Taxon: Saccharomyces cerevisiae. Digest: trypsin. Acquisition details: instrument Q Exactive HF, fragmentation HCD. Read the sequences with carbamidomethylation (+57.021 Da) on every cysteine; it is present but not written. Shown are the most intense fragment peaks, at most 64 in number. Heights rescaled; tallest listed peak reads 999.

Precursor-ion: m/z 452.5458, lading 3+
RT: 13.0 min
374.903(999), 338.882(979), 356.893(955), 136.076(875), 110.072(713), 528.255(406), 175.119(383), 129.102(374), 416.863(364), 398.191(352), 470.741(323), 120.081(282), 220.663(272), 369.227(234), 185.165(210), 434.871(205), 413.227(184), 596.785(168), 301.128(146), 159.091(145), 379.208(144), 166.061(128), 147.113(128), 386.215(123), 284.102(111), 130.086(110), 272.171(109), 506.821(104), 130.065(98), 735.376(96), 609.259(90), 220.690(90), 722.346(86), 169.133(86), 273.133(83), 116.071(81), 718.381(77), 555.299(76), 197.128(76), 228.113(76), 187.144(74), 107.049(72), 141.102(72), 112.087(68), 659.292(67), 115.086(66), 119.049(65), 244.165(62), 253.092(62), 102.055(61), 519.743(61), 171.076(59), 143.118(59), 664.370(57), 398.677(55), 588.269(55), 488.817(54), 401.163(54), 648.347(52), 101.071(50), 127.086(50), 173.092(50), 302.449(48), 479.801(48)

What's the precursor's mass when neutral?
1354.616 Da [(m/z − 1.00728) × 3].

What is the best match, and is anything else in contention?
YHDDRNWPPR 99%

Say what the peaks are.
| m/z | ion |
|---|---|
| 110.072 | imm(H) |
| 112.087 | imm(R-17) |
| 136.076 | imm(Y) |
| 159.091 | imm(W) |
| 175.119 | y1 |
| 272.171 | y2 |
| 273.133 | a2 |
| 301.128 | b2 |
| 369.227 | y3 |
| 398.191 | y9^3+ |
| 401.163 | b6^2+ |
| 413.227 | y6^2+ |
| 470.741 | y7^2+ |
| 519.743 | y8-17^2+ |
| 528.255 | y8^2+ |
| 555.299 | y4 |
| 588.269 | y9-17^2+ |
| 596.785 | y9^2+ |